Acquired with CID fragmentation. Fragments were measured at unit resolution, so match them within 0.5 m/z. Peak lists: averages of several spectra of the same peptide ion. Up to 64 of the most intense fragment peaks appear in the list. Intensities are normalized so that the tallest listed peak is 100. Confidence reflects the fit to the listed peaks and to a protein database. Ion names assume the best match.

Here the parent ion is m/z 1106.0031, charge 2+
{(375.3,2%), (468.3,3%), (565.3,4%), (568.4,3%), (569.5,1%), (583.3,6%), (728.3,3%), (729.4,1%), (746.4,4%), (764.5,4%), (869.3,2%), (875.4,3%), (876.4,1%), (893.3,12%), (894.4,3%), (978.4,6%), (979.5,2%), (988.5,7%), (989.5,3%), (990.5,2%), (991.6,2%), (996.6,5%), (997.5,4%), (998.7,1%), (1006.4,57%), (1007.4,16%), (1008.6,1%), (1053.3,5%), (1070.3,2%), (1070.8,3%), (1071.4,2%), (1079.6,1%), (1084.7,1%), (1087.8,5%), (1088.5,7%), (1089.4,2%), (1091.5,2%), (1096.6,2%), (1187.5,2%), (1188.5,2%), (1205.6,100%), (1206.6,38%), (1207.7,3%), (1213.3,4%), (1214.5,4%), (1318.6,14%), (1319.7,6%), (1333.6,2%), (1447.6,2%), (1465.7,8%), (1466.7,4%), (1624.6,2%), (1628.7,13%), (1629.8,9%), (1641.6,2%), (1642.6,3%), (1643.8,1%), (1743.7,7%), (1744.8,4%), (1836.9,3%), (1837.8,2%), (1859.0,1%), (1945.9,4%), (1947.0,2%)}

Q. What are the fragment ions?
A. 764.5: y6 | 1205.6: y10 | 1465.7: y12 +FI | 1628.7: y13 +Y | 1743.7: y14 +D | 1945.9: y16 +SD | 468.3: b5 | 583.3: b6 +D | 1006.4: b9 +YFI | 1836.9: b16 | 1187.5: y10-H2O | 1188.5: y10-NH3 | 565.3: b6-H2O | 728.3: b7-H2O | 988.5: b9-H2O | 978.4: a9 | 893.3: b8 or y7 | 1318.6: y11 or b12 | 729.4: b7-H2O 13C | 989.5: b9-H2O 13C | 1007.4: b9 13C | 1206.6: y10 13C | 1466.7: y12 13C | 1629.8: y13 13C | 1744.8: y14 13C | 1837.8: b16 13C | 1947.0: y16 13C

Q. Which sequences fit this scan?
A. HGASDDYFIPSQEFLEAER
How sure: 0.99

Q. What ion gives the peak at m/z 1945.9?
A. It is y16 at m/z 1945.9: the last 16 residues (SDDYFIPSQEFLEAER), charge 1+.

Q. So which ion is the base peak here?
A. m/z 1205.6 is identified as y10, representing the last 10 residues (PSQEFLEAER), charge 1+.